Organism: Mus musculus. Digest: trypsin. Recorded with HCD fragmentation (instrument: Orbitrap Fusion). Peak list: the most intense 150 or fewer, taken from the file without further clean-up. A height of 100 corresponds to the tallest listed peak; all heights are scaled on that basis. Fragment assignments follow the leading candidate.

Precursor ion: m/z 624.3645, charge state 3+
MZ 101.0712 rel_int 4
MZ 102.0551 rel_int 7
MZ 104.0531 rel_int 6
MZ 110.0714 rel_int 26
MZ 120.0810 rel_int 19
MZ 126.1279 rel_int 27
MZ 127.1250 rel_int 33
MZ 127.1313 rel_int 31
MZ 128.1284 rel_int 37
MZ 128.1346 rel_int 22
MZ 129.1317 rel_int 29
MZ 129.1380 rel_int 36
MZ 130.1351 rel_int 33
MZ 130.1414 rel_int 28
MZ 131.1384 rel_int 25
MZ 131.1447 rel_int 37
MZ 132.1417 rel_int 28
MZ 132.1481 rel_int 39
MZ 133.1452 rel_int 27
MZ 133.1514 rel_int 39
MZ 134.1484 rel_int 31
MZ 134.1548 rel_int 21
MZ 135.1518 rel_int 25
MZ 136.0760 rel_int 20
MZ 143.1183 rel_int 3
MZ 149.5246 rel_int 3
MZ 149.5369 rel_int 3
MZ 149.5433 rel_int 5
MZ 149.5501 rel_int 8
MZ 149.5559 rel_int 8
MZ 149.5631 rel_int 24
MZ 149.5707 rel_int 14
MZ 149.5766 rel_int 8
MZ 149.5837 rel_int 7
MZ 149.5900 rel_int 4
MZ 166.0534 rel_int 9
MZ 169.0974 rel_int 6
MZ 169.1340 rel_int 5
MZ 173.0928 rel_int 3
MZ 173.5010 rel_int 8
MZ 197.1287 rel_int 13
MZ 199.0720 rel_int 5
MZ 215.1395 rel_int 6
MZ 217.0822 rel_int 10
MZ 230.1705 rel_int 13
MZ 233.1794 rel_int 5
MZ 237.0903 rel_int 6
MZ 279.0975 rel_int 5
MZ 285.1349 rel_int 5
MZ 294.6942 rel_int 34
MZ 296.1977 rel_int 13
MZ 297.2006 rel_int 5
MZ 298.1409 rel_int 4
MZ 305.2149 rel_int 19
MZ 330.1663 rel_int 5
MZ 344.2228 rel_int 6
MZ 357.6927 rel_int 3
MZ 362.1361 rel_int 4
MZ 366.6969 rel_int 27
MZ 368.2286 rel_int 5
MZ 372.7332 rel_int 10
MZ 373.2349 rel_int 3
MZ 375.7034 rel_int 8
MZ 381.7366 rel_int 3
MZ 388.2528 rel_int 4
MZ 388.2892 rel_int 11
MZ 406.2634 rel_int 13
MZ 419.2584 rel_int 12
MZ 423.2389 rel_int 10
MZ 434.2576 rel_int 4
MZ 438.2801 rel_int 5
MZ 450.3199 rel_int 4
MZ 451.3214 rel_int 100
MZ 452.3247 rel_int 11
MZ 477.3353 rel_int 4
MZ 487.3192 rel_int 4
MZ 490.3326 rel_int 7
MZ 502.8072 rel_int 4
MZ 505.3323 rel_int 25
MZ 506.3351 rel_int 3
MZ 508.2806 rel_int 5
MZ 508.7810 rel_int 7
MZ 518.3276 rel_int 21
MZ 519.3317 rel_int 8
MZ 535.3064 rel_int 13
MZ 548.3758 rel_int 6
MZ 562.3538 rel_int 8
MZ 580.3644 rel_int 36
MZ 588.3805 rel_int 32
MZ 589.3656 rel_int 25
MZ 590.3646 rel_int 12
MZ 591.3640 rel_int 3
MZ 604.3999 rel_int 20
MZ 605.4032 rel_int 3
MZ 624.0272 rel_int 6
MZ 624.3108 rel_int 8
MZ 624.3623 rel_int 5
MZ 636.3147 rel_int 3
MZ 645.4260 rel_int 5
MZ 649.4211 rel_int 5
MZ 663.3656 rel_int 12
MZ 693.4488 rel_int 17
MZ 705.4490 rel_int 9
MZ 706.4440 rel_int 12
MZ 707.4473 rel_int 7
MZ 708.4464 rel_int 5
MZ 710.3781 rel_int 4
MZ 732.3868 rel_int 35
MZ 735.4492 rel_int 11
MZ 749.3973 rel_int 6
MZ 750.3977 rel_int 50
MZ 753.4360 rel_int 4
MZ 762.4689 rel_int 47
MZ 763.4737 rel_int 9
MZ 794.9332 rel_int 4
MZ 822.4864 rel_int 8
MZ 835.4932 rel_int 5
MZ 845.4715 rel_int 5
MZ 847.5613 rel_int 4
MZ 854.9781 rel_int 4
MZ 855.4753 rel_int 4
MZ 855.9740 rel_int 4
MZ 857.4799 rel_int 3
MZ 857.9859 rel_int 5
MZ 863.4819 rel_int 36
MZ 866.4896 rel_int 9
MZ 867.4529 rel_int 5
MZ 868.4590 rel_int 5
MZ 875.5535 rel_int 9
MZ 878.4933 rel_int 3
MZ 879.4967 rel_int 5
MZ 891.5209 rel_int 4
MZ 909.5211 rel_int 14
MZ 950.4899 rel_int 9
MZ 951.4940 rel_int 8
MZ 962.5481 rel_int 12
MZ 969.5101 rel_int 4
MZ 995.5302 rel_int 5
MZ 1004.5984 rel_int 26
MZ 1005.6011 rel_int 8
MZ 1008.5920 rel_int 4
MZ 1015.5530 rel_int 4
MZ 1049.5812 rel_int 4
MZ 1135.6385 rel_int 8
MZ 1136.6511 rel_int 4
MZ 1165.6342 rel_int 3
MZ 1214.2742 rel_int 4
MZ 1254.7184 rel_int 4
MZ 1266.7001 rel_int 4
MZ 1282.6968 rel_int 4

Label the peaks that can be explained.
451.3214 is y1 | 750.3977 is b4 | 133.1514 is reporter | 132.1481 is reporter | 131.1447 is reporter | 128.1284 is reporter | 580.3644 is y2 | 863.4819 is b5 | 129.1380 is reporter | 732.3868 is b4-H2O | 130.1351 is reporter | 127.1250 is reporter | 127.1313 is reporter | 134.1484 is reporter | 129.1317 is reporter | 132.1417 is reporter | 130.1414 is reporter | 133.1452 is reporter | 126.1279 is reporter | 135.1518 is reporter | 131.1384 is reporter | 128.1346 is reporter | 134.1548 is reporter | 305.2149 is tag ion | 693.4488 is y3 | 909.5211 is y5 | 406.2634 is b1 | 535.3064 is b2 | 663.3656 is b3 | 962.5481 is b6 | 452.3247 is y1 13C | 562.3538 is y2-H2O | 822.4864 is y4 | 102.0551 is imm. E | 624.3623 is precursor^3 | 845.4715 is b5-H2O | 330.1663 is internal-SEL | 101.0712 is imm. Q | 1008.5920 is y6 | 891.5209 is y5-H2O | 1049.5812 is b7

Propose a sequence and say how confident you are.
(+304.21)-TEQSLVSELEK(+304.21) (prob. 90%)
Probable co-eluting peptide: (+304.21)-TVVTGIEMFHK(+304.21) [z=3] - 505.3323 is b2 | 588.3805 is y2 | 604.3999 is b3 | 705.4490 is b4 | 735.4492 is y3 | 762.4689 is b5 | 866.4896 is y4 | 875.5535 is b6 | 995.5302 is y5 | 1004.5984 is b7 | 1135.6385 is b8 | 1165.6342 is y7